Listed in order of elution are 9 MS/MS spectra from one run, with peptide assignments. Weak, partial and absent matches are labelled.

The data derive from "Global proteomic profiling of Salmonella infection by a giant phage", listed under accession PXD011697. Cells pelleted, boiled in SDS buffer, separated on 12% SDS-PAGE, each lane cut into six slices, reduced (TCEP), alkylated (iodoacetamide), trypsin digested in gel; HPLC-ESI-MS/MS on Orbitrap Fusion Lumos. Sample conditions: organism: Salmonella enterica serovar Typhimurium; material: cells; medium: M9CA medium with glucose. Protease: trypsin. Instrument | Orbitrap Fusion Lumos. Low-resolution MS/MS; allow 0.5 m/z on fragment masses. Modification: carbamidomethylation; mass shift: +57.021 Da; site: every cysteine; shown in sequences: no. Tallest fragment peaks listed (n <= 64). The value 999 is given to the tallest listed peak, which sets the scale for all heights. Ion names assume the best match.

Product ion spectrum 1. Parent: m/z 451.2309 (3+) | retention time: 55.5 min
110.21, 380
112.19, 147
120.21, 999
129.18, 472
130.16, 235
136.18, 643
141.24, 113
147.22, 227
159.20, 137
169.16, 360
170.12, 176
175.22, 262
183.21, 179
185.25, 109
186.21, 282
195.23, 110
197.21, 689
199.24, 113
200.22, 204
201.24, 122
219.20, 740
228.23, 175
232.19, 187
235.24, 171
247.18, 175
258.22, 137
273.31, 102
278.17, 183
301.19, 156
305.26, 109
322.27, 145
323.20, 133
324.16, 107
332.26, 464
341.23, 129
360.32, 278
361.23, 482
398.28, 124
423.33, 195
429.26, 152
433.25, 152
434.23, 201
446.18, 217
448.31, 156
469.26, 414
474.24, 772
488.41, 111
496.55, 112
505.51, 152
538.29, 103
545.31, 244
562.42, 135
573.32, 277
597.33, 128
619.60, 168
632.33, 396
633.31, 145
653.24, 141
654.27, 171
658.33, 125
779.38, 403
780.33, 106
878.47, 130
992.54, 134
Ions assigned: 120.21 (imm. F), 474.24 (b4), 197.21 (b2), 136.18 (imm. Y), 129.18 (y1-H2O), 332.26 (y3), 469.26 (y4), 779.38 (y6), 632.33 (y5), 110.21 (imm. H), 169.16 (a2), 573.32 (b5), 147.22 (y1), 278.17 (b5-H2O²⁺), 235.24 (y4²⁺), 433.25 (b7-H2O²⁺), 112.19 (a1), 633.31 (y5+i), 992.54 (y8), 878.47 (y7), 780.33 (y6+i)
Possible peptides: {"[Delta:H(2)C(2)]-LGYNVFYHGQK": "probable, 85%"}
Mods: an acetaldehyde adduct on the N-terminus | Error: -0.9 ppm | Cleavages seen: 8 of 10 | Order not fixed by the main ion series: L1-G2, G9-Q10

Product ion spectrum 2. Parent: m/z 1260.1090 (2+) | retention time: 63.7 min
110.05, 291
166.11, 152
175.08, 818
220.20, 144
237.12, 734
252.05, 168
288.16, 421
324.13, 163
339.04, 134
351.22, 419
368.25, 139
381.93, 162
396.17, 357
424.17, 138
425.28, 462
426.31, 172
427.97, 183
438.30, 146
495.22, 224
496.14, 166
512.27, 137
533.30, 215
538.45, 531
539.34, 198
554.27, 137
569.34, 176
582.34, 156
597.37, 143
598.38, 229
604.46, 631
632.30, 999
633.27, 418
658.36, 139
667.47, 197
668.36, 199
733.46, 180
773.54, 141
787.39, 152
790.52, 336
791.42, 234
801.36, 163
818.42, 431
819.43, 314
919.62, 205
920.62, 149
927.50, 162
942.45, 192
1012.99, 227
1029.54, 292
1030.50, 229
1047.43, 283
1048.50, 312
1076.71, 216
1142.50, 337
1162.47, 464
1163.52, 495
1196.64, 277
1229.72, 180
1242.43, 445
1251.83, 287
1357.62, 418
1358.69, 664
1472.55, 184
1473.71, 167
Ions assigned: 632.30 (b6), 175.08 (y1), 237.12 (b2), 538.45 (y4), 1162.47 (b10), 425.28 (y3), 818.42 (b7), 288.16 (y2), 351.22 (b3), 633.27 (b6+i), 1357.62 (y12), 1142.50 (y9 or y20²⁺), 1029.54 (y8), 110.05 (imm. H), 1047.43 (b9), 1012.99 (y17²⁺), 495.22 (b5), 539.34 (y4+i), 667.47 (y5), 942.45 (y7), 1229.72 (y10), 426.31 (y3+i), 801.36 (b7-NH3), 438.30 (b4)
Possible peptides: {"VHNSGHWTQN[Deamidated]GASISQFELHLR": "probable, 95%"}
Mods: deamidation on N10 | Error: -2.7 ppm | Cleavages seen: 16 of 21 | Order not fixed by the main ion series: V1-H2, T8-Q9, G11-A12, S13-I14, Q16-F17

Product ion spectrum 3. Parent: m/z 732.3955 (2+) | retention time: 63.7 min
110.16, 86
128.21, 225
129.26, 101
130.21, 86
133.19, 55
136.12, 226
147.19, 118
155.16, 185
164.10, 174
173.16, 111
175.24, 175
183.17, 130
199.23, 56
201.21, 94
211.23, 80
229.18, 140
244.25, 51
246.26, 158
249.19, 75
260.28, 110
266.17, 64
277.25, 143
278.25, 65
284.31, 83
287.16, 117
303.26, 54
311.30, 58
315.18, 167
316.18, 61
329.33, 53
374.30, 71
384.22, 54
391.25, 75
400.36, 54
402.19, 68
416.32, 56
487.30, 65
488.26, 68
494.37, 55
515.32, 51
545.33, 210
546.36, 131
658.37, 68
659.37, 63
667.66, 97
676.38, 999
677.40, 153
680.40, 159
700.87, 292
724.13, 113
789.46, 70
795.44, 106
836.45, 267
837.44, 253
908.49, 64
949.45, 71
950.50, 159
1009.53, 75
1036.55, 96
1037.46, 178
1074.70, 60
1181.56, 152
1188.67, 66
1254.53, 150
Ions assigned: 676.38 (b6), 136.12 (a1), 545.33 (b5-H2O), 164.10 (b1), 677.40 (b6+i), 277.25 (b2), 147.19 (y1), 260.28 (y2), 110.16 (imm. H), 391.25 (b3), 249.19 (a2), 374.30 (b3-NH3), 789.46 (b7)
Possible peptides: {"[Delta:H(2)C(2)]-HLNATIINEGDIK": "probable, 90%"}
Mods: an acetaldehyde adduct on the N-terminus | Error: -1.1 ppm | Cleavages seen: 7 of 12 | Order not fixed by the main ion series: A4-I6, N8-D11

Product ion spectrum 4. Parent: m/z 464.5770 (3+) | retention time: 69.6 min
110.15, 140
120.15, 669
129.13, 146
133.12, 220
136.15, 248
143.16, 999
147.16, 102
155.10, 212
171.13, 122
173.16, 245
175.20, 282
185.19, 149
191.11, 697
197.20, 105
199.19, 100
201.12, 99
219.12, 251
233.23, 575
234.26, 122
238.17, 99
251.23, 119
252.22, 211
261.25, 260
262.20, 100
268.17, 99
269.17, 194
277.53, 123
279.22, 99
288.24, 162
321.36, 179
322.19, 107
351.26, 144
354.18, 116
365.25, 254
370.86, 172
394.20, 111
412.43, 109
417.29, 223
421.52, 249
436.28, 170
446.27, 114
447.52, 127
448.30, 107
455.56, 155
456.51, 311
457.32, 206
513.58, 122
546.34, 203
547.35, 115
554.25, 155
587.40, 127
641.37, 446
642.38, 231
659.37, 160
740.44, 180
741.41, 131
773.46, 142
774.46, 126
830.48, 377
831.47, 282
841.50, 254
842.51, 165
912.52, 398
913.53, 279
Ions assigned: 191.11 (a2), 120.15 (imm. F), 641.37 (y5), 912.52 (y8), 456.51 (y8²⁺), 175.20 (y1), 913.53 (y8+i), 841.50 (y7), 219.12 (b2), 421.52 (y7²⁺), 642.38 (y5+i), 417.29 (y3), 740.44 (y6), 321.36 (y5²⁺), 370.86 (y6²⁺), 842.51 (y7+i), 288.24 (y2), 554.25 (y4), 110.15 (imm. H), 513.58 (y9²⁺), 201.12 (b2-H2O)
Possible peptides: {"SMFLATVSHELR picked at isotope +1": "confident, 99%"}
Mods: none | Cleavages seen: 10 of 11 | Order not fixed by the main ion series: S1-M2

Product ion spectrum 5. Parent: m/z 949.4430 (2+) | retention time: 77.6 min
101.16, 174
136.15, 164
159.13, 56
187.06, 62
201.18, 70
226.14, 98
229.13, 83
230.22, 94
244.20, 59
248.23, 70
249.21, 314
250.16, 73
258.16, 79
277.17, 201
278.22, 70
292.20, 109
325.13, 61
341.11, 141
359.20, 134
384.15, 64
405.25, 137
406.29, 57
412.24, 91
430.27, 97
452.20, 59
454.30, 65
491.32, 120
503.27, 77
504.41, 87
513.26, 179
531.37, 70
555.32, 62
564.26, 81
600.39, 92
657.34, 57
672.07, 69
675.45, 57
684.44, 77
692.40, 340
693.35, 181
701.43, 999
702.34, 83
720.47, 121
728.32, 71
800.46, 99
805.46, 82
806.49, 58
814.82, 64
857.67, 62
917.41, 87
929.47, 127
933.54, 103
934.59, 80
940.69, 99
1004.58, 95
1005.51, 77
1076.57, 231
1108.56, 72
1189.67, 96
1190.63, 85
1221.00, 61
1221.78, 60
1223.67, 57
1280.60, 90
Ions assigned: 701.43 (y6), 1076.57 (y9), 513.26 (b6-H2O), 341.11 (b4-H2O), 359.20 (b4), 929.47 (y8), 491.32 (y4), 800.46 (y7), 940.69 (parent-H2O²⁺), 430.27 (b5), 230.22 (b3 or y2-H2O), 600.39 (b7-H2O), 412.24 (b5-H2O), 1280.60 (y11), 702.34 (y6+i), 503.27 (a6), 531.37 (b6), 248.23 (y2), 1223.67 (y10), 657.34 (b8-H2O)
Possible peptides: {"N[Deamidated]GGEATSGFFEVPLNETK": "probable, 95%"}
Mods: deamidation on N1 | Error: -1.4 ppm | Cleavages seen: 11 of 17 | Order not fixed by the main ion series: N1-E4, P13-L14, N15-E16, T17-K18

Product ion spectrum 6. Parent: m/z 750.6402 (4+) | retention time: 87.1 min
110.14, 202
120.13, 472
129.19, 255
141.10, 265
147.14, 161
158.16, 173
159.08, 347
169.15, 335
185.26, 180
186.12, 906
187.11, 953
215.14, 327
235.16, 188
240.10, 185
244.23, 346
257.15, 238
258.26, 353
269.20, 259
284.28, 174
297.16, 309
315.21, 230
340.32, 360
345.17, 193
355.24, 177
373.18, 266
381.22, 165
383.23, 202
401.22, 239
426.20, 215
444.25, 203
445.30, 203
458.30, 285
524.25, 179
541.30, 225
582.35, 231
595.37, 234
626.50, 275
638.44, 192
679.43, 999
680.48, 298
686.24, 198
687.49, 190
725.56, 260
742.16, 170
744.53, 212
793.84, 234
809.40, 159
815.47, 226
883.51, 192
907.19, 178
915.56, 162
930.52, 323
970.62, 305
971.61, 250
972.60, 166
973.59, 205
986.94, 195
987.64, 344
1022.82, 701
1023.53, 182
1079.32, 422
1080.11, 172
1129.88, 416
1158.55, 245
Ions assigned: 679.43 (y6), 187.11 (b2), 1022.82 (y19²⁺), 120.13 (imm. F), 1079.32 (y20²⁺), 1129.88 (y21²⁺), 340.32 (y6²⁺), 258.26 (b3), 159.08 (a2), 169.15 (b2-H2O), 297.16 (b4-H2O), 970.62 (y9), 680.48 (y6+i), 626.50 (y12²⁺), 725.56 (y14²⁺), 129.19 (y1-H2O), 793.84 (y15²⁺), 582.35 (y5), 315.21 (b4), 815.47 (b16-H2O²⁺ or a9), 541.30 (b6-NH3), 426.20 (b5-H2O), 444.25 (b5), 110.14 (imm. H), 986.94 (y18²⁺), 883.51 (y8), 240.10 (b3-H2O), 907.19 (y17²⁺), 147.14 (y1)
Possible peptides: {"AN[Deamidated]AGENALTLACLLHPTPALSGFPHQVAK": "likely, 65%", "ANAGEN[Deamidated]ALTLACLLHPTPALSGFPHQVAK": "unlikely, 20%"}

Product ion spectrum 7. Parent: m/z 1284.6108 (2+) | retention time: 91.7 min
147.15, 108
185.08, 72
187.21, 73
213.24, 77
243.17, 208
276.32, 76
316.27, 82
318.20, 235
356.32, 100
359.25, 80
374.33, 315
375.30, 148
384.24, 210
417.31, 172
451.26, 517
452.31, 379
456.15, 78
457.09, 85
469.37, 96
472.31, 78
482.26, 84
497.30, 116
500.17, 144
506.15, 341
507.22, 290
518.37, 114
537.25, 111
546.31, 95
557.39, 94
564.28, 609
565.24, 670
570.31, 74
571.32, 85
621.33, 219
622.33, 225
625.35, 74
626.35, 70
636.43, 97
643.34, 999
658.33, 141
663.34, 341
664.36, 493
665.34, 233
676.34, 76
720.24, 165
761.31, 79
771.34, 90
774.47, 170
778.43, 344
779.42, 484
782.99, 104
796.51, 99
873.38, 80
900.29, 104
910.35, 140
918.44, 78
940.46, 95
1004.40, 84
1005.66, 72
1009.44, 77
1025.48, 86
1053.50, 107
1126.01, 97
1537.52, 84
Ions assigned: 643.34 (y6), 374.33 (y3), 318.20 (b3), 243.17 (y2-NH3), 417.31 (b4), 774.47 (y7), 500.17 (b5-H2O), 658.33 (b7-H2O), 518.37 (b5), 147.15 (y1), 356.32 (y3-H2O), 546.31 (y5), 557.39 (b6-H2O), 771.34 (b8-H2O), 873.38 (y8), 472.31 (y4-NH3), 918.44 (b9), 676.34 (b7), 625.35 (y6-H2O), 185.08 (b2-H2O)
Possible peptides: {"TTDVTGTIELPEGVEMVMPGDNIK, carrying a sodium ion in place of a proton (+21.982 Da) at an undetermined site": "probable, 90%"}

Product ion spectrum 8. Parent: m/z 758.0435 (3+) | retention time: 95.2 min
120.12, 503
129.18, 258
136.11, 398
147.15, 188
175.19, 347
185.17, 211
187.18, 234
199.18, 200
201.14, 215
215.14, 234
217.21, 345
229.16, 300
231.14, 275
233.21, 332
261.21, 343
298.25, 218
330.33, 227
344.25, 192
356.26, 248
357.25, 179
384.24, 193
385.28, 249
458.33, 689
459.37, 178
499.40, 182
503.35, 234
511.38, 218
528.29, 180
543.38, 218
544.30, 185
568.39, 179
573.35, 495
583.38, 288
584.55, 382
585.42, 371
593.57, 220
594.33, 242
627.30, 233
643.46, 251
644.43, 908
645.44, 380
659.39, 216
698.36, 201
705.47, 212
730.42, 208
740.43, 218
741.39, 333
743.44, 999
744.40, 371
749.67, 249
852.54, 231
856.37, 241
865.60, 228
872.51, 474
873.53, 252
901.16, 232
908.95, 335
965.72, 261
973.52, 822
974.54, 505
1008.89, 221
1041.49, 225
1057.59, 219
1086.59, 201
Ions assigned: 743.44 (y7), 644.43 (y6), 973.52 (y9), 458.33 (y4), 974.54 (y9+i), 120.12 (imm. F), 573.35 (y5), 872.51 (y8), 645.44 (y6+i), 744.40 (y7+i), 175.19 (y1), 873.53 (y8+i), 356.26 (b3), 856.37 (b8), 543.38 (b10²⁺), 201.14 (b2-H2O or y3²⁺), 1086.59 (y10), 384.24 (y3-NH3), 459.37 (y4+i)
Possible peptides: {"FAHSN[Deamidated]GQLNDTLTEVADGLLR": "likely, 75%", "FAHSNGQ[Deamidated]LNDTLTEVADGLLR": "unlikely, 5%"}

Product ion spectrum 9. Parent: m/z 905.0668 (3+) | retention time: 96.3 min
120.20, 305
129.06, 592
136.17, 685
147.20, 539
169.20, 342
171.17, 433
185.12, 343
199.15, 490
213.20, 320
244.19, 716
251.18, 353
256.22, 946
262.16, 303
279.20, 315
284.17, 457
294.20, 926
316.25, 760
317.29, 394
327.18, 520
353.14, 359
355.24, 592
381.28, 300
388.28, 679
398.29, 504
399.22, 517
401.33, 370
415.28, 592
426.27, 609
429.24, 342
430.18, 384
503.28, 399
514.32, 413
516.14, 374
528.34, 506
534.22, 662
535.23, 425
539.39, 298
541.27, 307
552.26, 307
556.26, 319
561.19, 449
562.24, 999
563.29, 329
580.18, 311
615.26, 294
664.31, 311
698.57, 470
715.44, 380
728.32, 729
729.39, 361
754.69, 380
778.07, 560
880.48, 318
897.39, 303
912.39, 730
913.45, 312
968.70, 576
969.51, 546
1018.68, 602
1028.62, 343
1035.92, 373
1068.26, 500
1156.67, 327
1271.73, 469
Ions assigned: no assignments
Possible peptides: unassigned